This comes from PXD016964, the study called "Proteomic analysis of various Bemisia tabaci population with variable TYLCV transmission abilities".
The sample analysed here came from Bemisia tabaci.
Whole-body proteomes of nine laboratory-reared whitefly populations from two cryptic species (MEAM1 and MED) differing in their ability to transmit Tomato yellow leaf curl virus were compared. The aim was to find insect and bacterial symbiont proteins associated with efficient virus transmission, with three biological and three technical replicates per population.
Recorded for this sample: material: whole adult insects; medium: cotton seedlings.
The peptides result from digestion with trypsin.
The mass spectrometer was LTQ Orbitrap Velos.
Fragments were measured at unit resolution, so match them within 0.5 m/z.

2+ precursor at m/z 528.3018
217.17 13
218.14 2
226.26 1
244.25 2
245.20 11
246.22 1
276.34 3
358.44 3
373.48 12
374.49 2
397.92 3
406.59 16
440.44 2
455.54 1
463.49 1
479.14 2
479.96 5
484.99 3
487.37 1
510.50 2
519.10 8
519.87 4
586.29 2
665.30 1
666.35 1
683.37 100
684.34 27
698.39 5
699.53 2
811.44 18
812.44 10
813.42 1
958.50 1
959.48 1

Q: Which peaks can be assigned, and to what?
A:
- 217.17: a2
- 245.20: b2
- 406.59: y7++ or b7++
- 479.96: y8++
- 683.37: y6
- 684.34: y6 13C
- 698.39: b6
- 699.53: b6 13C
- 811.44: y7
- 812.44: b7
- 813.42: b7 13C

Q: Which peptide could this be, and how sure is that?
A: PFKPVENPK
Estimated confidence: good

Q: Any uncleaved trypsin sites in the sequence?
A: None.

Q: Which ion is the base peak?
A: The ion observed at m/z 683.37 is y6. It represents the last 6 residues (PVENPK), charge 1+.

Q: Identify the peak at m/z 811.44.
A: The peak at m/z 811.44 belongs to y7, i.e. the last 7 residues (KPVENPK), charge 1+.